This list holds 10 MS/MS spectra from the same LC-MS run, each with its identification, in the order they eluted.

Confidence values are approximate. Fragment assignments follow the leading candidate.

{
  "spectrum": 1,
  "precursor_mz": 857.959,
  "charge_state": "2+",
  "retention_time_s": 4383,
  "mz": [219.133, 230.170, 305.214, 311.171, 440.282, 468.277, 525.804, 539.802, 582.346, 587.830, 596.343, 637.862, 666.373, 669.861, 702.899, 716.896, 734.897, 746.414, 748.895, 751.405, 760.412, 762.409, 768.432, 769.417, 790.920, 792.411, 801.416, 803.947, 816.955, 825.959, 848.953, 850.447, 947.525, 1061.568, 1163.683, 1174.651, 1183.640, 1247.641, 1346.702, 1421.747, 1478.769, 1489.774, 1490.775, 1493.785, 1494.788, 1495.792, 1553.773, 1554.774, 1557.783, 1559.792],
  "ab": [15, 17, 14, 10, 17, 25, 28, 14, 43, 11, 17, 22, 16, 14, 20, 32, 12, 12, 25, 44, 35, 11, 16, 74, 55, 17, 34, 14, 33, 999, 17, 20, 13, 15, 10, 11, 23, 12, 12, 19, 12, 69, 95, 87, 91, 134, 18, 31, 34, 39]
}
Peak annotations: y2 at 219.133, y12 at 1247.641, b1 at 468.277, b4 at 768.432, b7++ at 539.802, b8++ at 596.343, b9++ at 669.861, b11++ at 748.895, b12++ at 792.411, y12-CH4SO at 1183.640, b4-NH3 at 751.405, b6-NH3 at 947.525, b7-NH3 at 1061.568, b8-NH3 at 1174.651, b8-NH3++ at 587.830, b11-H2O at 1478.769, a1 at 440.282, prec-CH4SO++ at 825.959, prec-H2O++ at 848.953, cleaved tag at 305.214
What it could be:
1. (tmtpro)-YSGRPVNLM(ox)GTSL - probable
Bond coverage: 7 of 12
Observed mass: 1713.903 Da
Residues whose order the peaks leave open: S2-R4, P5-N7, G10-T11

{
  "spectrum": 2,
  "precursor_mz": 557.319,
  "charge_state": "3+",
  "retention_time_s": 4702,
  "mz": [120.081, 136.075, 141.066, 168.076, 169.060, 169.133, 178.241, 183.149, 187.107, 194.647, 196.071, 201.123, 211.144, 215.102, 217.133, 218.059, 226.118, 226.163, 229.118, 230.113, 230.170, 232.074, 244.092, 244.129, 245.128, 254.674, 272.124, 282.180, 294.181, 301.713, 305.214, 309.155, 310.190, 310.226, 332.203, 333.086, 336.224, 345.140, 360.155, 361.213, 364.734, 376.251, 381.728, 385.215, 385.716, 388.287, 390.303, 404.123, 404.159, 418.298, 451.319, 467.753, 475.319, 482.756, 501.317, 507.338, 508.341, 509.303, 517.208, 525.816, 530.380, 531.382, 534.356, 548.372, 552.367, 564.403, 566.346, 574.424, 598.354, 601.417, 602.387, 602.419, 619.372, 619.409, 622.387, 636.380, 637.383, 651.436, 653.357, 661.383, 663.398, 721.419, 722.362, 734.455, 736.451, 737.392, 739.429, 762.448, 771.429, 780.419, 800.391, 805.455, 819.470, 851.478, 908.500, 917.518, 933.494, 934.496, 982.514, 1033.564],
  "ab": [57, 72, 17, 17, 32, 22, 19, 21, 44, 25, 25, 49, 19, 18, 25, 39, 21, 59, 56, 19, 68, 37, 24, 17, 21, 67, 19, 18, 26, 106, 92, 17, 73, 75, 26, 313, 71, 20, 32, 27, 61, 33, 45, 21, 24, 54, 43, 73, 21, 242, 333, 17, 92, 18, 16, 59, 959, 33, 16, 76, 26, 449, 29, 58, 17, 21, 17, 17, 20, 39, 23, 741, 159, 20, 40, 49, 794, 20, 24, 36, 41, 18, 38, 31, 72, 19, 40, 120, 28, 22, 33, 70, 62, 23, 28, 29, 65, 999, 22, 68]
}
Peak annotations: y1 at 451.319, y1++ at 226.163, y2 at 508.341, y2++ at 254.674, y3 at 637.383, y4 at 736.451, y5 at 851.478, y6 at 908.500, b1 at 418.298, b2 at 531.382, b3 at 602.419, b4 at 762.448, b5 at 819.470, b6 at 934.496, b7 at 1033.564, y3-H2O at 619.372, y3-H2O++ at 310.190, a1 at 390.303, a3 at 574.424, a4 at 734.455, internal-DV-CO at 187.107, internal-VE-CO at 201.123, internal-DV at 215.102, internal-C(cam)G at 218.059, internal-VE at 229.118, internal-AC(cam) at 232.074, internal-GDV at 272.124, internal-C(cam)GD at 333.086, internal-AC(cam)GD at 404.123, cleaved tag at 305.214
What it could be:
1. (tmtpro)-LLAC(cam)GDVEGK(tmtpro) - confident
Bond coverage: 9 of 9
Observed mass: 1668.935 Da
Residues whose order the peaks leave open: none

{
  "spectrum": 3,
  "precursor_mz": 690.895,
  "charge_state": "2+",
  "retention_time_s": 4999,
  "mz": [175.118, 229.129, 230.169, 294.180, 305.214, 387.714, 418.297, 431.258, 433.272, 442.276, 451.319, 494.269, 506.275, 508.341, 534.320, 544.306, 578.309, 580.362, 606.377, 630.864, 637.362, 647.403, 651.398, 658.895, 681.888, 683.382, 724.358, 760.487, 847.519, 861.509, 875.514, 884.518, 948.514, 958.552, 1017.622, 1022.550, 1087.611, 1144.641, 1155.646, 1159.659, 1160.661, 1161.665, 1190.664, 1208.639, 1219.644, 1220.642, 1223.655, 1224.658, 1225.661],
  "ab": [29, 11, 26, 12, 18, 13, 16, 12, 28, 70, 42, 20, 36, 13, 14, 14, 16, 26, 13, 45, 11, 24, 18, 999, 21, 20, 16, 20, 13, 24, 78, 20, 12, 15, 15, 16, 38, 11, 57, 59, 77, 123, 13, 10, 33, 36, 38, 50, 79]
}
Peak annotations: y1 at 175.118, y4 at 506.275, y8 at 948.514, b1 at 433.272, b2 at 534.320, b3 at 647.403, b4 at 760.487, b5 at 875.514, b6 at 1022.550, y2-NH3 at 229.129, y4-CH4SO at 442.276, y8-CH4SO at 884.518, b6-CH4SO at 958.552, a5 at 847.519, prec-CH4SO++ at 658.895, prec-H2O++ at 681.888, cleaved tag at 305.214
What it could be:
1. (tmtpro)-QTLLDM(ox)IAR - probable
Bond coverage: 7 of 8
Observed mass: 1379.775 Da
Residues whose order the peaks leave open: I7-A8

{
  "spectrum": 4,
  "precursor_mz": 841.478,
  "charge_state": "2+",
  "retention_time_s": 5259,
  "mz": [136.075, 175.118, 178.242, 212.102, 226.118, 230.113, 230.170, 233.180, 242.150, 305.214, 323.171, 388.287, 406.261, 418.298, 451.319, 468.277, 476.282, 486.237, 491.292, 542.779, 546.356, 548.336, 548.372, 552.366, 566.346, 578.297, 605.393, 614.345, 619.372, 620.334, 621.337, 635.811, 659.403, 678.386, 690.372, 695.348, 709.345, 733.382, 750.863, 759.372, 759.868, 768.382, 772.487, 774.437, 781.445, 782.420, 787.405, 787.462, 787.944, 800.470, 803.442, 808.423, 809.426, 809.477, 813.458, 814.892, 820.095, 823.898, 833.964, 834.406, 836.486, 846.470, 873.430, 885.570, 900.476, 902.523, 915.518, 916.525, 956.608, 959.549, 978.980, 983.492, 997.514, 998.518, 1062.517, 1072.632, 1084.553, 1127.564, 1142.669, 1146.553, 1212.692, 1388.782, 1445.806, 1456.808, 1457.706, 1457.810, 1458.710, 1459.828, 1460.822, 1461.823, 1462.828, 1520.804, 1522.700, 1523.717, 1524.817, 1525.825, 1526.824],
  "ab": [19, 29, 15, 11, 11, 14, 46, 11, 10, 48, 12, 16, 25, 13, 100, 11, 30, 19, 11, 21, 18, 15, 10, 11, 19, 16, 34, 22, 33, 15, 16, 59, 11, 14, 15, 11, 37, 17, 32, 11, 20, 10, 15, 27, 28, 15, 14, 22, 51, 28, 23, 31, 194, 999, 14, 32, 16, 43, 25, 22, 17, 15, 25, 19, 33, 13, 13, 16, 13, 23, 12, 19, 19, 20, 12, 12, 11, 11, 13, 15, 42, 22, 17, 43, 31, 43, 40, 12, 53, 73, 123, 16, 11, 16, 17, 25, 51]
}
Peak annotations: y1 at 175.118, y4 at 476.282, y7 at 733.382, y8 at 846.470, y9 at 959.549, y10 at 1072.632, b1 at 406.261, b5 at 836.486, y12-CH4SO at 1212.692, b4-CH4SO at 659.403, b5-CH4SO at 772.487, b6-CH4SO at 885.570, b7-CH4SO at 956.608, b9-CH4SO at 1142.669, prec-CH4SO++ at 809.477, cleaved tag at 305.214
What it could be:
1. (tmtpro)-TGM(ox)ILLAGEITSR - probable
Bond coverage: 7 of 12
Observed mass: 1680.941 Da
Residues whose order the peaks leave open: G2-M3, A7-E9, I10-S12
Likely also present: (tmtpro)-ATAAPAGAPPQPQDLEFTK(tmtpro) [z=3] - y1 at 451.319, b3 at 548.336, y2 at 552.366, b4 at 619.372, b6 at 787.462, b8 at 915.518

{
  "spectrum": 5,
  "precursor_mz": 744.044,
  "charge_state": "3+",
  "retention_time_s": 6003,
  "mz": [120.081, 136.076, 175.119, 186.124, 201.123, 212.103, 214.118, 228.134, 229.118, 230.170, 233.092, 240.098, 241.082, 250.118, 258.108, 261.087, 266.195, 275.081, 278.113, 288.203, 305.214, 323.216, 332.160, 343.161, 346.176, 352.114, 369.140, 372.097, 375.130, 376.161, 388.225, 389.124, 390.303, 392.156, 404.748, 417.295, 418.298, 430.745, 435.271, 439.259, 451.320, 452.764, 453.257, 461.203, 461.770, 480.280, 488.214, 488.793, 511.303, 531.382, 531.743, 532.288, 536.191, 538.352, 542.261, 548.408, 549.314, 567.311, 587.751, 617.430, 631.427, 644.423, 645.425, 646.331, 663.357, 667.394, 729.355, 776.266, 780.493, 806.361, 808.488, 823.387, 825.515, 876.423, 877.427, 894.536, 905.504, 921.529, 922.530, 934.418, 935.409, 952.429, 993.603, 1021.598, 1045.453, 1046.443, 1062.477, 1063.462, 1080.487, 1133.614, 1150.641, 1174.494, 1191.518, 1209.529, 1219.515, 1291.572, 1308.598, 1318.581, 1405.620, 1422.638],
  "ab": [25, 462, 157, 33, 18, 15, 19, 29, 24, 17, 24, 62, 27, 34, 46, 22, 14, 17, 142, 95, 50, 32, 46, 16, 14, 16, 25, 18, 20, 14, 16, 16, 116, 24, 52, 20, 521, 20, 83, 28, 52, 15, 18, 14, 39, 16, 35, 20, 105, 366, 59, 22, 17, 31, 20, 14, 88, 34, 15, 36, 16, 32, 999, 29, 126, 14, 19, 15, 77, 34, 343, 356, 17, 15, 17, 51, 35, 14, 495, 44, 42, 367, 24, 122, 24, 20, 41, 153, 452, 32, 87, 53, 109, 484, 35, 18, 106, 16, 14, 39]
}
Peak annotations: y1 at 175.119, y2 at 288.203, y3 at 435.271, y4 at 549.314, y5 at 663.357, y6 at 823.387, y7 at 952.429, y8 at 1080.487, y9 at 1209.529, y10 at 1308.598, y11 at 1422.638, b1 at 418.298, b2 at 531.382, b3 at 645.425, b4 at 808.488, b5 at 922.530, b6 at 1021.598, b7 at 1150.641, y4-NH3 at 532.288, y5-NH3 at 646.331, y6-NH3 at 806.361, y7-H2O at 934.418, y7-NH3 at 935.409, y8-H2O at 1062.477, y8-NH3 at 1063.462, y8-H2O++ at 531.743, y9-H2O at 1191.518, y10-NH3 at 1291.572, y11-NH3 at 1405.620, b5-NH3 at 905.504, b7-NH3 at 1133.614, a1 at 390.303, a3 at 617.430, a4 at 780.493, a5 at 894.536, a6 at 993.603, internal-NV-CO at 186.124, internal-VE-CO at 201.123, internal-NV at 214.118, internal-IN at 228.134, internal-VE at 229.118, internal-EQ-H2O at 240.098, internal-NY-CO at 250.118, internal-EQ at 258.108, internal-C(cam)N at 275.081, internal-NY at 278.113, internal-NVE at 343.161, internal-NNF at 376.161, internal-C(cam)NN at 389.124, internal-NYN at 392.156, internal-C(cam)NNF at 536.191, immonium F at 120.081, immonium Y at 136.076, cleaved tag at 305.214
What it could be:
1. (tmtpro)-IINYNVEQEC(cam)NNFLR - confident
Bond coverage: 14 of 14
Observed mass: 2229.110 Da
Residues whose order the peaks leave open: none

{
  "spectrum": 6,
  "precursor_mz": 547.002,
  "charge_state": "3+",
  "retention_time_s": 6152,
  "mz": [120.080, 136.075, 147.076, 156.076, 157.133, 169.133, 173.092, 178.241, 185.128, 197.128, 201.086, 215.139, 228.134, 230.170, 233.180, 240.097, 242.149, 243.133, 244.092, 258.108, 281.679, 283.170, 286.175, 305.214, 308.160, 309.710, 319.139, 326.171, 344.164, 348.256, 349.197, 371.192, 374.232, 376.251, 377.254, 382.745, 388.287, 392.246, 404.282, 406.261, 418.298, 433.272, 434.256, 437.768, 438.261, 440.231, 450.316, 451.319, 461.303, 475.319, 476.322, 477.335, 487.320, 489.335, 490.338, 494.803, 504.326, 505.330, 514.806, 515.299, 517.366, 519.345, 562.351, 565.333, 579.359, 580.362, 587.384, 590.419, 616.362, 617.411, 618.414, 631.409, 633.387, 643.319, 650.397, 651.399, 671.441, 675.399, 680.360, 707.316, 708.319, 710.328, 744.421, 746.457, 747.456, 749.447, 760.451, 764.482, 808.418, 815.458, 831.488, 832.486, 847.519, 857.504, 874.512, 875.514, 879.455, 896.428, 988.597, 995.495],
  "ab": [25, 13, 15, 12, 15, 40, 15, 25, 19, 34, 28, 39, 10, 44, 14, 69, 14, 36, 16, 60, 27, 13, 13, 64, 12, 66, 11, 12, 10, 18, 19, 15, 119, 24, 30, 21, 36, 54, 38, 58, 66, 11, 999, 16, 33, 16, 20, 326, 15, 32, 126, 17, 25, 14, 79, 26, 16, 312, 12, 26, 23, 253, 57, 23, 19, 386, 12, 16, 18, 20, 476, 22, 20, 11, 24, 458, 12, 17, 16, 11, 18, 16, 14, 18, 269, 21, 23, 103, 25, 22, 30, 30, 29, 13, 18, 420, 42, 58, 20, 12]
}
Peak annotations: y1 at 451.319, y2 at 580.362, y3 at 651.399, y4 at 764.482, y4++ at 382.745, b1 at 392.246, b2 at 505.330, b3 at 618.414, b4 at 747.456, b5 at 875.514, b6 at 988.597, y2-H2O at 562.351, y2-H2O++ at 281.679, y3-H2O at 633.387, y4-NH3++ at 374.232, y5-H2O++ at 437.768, y5-NH3++ at 438.261, b2-H2O at 487.320, b5-H2O at 857.504, a2 at 477.335, a3 at 590.419, a5 at 847.519, internal-LA-CO at 157.133, internal-AE-CO at 173.092, internal-LA at 185.128, internal-AE at 201.086, internal-LE-CO at 215.139, internal-EQ-H2O at 240.097, internal-QL at 242.149, internal-LE at 243.133, internal-EQ at 258.108, internal-LEQ at 371.192, cleaved tag at 305.214
What it could be:
1. (tmtpro)-SILEQLAEK(tmtpro) - confident
Bond coverage: 8 of 8
Observed mass: 1637.984 Da
Residues whose order the peaks leave open: none

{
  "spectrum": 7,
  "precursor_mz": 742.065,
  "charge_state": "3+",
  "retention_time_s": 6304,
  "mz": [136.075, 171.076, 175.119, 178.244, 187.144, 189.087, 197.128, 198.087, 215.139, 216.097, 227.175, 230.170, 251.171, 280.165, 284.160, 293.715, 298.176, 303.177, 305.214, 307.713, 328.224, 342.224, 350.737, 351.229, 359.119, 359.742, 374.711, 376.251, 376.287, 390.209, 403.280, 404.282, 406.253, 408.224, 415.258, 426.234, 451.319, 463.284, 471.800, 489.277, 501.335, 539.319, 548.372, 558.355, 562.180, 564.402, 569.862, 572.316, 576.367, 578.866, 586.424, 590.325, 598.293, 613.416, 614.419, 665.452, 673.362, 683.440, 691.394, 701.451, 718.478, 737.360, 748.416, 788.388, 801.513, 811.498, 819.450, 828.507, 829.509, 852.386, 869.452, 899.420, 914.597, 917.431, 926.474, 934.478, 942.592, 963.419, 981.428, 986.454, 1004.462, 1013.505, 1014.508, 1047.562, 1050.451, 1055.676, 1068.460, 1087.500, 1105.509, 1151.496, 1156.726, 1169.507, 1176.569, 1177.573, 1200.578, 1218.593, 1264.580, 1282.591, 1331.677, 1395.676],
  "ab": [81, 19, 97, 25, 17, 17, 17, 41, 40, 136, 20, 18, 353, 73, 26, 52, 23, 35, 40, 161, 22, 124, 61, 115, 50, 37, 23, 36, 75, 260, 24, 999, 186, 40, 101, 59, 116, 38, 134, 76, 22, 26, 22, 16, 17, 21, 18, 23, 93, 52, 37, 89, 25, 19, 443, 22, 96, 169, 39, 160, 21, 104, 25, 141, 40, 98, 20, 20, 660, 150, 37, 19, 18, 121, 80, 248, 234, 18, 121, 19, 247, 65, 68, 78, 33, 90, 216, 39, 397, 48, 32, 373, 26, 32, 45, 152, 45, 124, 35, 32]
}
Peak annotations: y1 at 175.119, y2 at 303.177, y3 at 390.209, y4 at 489.277, y5 at 590.325, y6 at 737.360, y7 at 852.386, y8 at 981.428, y9 at 1068.460, y10 at 1169.507, y11 at 1282.591, y12 at 1395.676, b1 at 404.282, b2 at 501.335, b3 at 614.419, b4 at 701.451, b5 at 829.509, b6 at 942.592, b7 at 1055.676, b8 at 1156.726, y5-H2O at 572.316, y6-CH4SO at 673.362, y7-CH4SO at 788.388, y8-CH4SO at 917.431, y8-H2O at 963.419, y9-CH4SO at 1004.462, y9-H2O at 1050.451, y10-CH4SO at 1105.509, y10-H2O at 1151.496, y11-CH4SO at 1218.593, y11-H2O at 1264.580, y12-CH4SO at 1331.677, b4-H2O at 683.440, b5-H2O at 811.498, a1 at 376.287, a3 at 586.424, a5 at 801.513, a6 at 914.597, internal-TS-H2O at 171.076, internal-LT-CO at 187.144, internal-TS at 189.087, internal-LT-H2O at 197.128, internal-SQ-H2O at 198.087, internal-LT at 215.139, internal-SQ at 216.097, internal-LL at 227.175, internal-PLS-H2O at 280.165, internal-PLS at 298.176, internal-LLT at 328.224, internal-PLSQ at 426.234, internal-PLSQL at 539.319, cleaved tag at 305.214
What it could be:
1. (tmtpro)-VPLSQLLTSEDM(ox)TVSQR - confident
Bond coverage: 16 of 16
Observed mass: 2223.173 Da
Residues whose order the peaks leave open: none

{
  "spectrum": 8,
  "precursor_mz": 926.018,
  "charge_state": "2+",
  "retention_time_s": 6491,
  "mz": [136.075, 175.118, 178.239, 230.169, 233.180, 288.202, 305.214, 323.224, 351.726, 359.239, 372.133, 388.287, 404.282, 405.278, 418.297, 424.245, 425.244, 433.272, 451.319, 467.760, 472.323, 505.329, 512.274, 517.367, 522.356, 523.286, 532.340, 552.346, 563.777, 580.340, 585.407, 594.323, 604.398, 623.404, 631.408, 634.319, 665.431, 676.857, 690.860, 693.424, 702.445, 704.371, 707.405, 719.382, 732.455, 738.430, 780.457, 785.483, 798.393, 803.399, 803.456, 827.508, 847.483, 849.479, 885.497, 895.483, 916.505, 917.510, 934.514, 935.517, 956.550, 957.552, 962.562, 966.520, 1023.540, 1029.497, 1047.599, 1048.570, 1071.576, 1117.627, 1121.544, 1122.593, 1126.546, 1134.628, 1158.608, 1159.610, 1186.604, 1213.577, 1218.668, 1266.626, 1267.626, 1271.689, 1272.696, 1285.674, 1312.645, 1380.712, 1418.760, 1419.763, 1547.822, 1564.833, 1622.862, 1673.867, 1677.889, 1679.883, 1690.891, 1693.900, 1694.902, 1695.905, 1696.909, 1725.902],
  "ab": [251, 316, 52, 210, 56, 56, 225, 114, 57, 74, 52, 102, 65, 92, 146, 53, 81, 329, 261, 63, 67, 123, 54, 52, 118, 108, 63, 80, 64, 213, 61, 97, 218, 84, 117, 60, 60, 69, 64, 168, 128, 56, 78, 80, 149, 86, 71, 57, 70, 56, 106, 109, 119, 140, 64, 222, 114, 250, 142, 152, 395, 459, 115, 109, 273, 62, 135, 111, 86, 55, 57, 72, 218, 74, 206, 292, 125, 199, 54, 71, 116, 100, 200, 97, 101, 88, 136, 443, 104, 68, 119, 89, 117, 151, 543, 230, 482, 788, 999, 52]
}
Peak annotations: y1 at 175.118, y2 at 288.202, y3 at 359.239, y4 at 472.323, y5 at 585.407, y7 at 827.508, y8 at 956.550, y9 at 1071.576, y10 at 1158.608, y11 at 1271.689, y12 at 1418.760, b1 at 433.272, b2 at 580.340, b3 at 693.424, b4 at 780.457, b5 at 895.483, b8 at 1266.626, a1 at 405.278, a2 at 552.346, a3 at 665.431, prec-NH3++ at 917.510, cleaved tag at 305.214, y8 isotope at 957.552, y10 isotope at 1159.610
What it could be:
1. (tmtpro)-QFLSDEQNILALR - confident
Bond coverage: 11 of 12
Observed mass: 1850.021 Da
Residues whose order the peaks leave open: Q7-N8
Likely also present: (tmtpro)-INVAM(ox)IC(cam)QTLVSPPEGNQEISR [z=3] - b2 at 532.340, b3 at 631.408, b4 at 702.445, y7 at 803.399, b5 at 849.479, b6 at 962.562, y9 at 1029.497, b7 at 1122.593, y10 at 1126.546, y11 at 1213.577, y12 at 1312.645

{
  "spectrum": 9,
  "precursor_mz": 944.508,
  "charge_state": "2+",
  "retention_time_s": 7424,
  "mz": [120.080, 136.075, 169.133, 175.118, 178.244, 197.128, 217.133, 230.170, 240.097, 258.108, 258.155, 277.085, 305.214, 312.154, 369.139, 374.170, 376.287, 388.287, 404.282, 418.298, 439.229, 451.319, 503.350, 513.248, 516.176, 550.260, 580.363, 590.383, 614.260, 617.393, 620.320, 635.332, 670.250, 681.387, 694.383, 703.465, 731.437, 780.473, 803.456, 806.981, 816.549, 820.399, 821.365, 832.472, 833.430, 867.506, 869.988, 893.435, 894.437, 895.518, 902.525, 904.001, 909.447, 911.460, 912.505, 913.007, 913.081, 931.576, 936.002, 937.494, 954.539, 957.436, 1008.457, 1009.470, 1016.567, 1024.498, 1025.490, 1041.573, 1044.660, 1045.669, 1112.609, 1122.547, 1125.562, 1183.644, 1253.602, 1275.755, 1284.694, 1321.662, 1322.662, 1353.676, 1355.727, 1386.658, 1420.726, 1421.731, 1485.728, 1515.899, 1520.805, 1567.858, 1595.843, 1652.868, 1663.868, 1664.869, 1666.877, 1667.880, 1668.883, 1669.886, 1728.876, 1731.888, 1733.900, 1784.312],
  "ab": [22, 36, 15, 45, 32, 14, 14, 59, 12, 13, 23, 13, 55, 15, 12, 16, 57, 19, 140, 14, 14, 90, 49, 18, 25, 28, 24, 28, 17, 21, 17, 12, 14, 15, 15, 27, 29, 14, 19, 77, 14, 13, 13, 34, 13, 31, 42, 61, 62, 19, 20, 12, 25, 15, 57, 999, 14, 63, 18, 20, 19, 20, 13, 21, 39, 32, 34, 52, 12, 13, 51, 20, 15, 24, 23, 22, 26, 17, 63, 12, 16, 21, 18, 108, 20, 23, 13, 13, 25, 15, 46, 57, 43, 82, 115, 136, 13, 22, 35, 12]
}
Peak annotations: y1 at 175.118, y4 at 614.260, y7 at 957.436, b1 at 404.282, b2 at 503.350, b3 at 590.383, b4 at 703.465, b5 at 816.549, b6 at 931.576, b7 at 1044.660, y2-CH4SO at 258.155, y4-CH4SO at 550.260, y7-CH4SO at 893.435, y8-CH4SO at 1008.457, y11-CH4SO at 1321.662, y12-CH4SO at 1420.726, a1 at 376.287, prec-CH4SO++ at 912.505, immonium Y at 136.075, cleaved tag at 305.214, y7-CH4SO isotope at 894.437, b7 isotope at 1045.669
What it could be:
1. (tmtpro)-VVSLLDLTEYEM(ox)R - probable
Bond coverage: 9 of 12
Observed mass: 1887.001 Da
Residues whose order the peaks leave open: T8-E9, Y10-M12

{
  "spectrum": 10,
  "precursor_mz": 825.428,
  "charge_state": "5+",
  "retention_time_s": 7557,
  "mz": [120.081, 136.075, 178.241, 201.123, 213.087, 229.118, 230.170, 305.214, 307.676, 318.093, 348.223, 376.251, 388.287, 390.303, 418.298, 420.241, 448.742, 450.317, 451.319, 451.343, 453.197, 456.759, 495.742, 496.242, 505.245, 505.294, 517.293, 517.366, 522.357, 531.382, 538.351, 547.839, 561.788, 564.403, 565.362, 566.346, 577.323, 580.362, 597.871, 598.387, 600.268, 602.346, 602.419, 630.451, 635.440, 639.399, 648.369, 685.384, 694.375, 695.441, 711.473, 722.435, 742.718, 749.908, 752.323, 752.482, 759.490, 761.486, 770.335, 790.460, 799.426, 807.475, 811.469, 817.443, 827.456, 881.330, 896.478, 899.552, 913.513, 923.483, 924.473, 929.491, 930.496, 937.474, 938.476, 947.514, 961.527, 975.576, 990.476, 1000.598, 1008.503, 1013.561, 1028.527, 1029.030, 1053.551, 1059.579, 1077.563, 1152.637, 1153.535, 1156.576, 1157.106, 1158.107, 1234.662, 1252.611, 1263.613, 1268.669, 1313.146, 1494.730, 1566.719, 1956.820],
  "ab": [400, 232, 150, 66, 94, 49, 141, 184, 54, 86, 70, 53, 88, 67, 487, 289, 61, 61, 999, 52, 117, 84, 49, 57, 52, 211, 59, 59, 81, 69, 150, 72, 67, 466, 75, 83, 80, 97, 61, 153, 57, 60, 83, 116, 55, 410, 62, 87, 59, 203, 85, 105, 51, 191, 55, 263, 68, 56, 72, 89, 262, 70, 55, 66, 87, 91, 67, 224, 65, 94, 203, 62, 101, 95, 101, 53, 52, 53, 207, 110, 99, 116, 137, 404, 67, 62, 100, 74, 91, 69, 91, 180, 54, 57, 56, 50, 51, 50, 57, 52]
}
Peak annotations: y1 at 451.319, y2 at 564.403, y3 at 711.473, y5 at 899.552, y10++ at 749.908, b1 at 420.241, b2 at 517.293, b4 at 685.384, b5 at 799.426, b7 at 1059.579, b17++ at 1263.613, b18++ at 1313.146, internal-PPEE at 453.197, internal-PPEEF at 600.268, immonium F at 120.081, cleaved tag at 305.214
What it could be:
1. (tmtpro)-DPPANLFEDM(ox)DLNK(tmtpro)DGEVPPEEFSTFIK(tmtpro) - probable
Bond coverage: 11 of 27
Observed mass: 4122.104 Da
Residues whose order the peaks leave open: P3-A4, L6-F7, E8-E17, P19-F23, S24-T25

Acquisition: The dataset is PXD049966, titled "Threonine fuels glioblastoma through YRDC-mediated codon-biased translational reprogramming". The sample material stems from Homo sapiens. Cell pellets lysed in NP-40 buffer with protease and phosphatase inhibitors; 50 µg protein trypsin-digested, TMTpro labelled, fractionated, and analysed on an Orbitrap Fusion Lumos with MS2 acquisition. Recorded for this sample: strain: GSC456; material: glioblastoma stem cells; health: glioblastoma; fraction: 04. Digested with trypsin. Acquisition details: instrument Orbitrap Fusion Lumos, fragmentation HCD.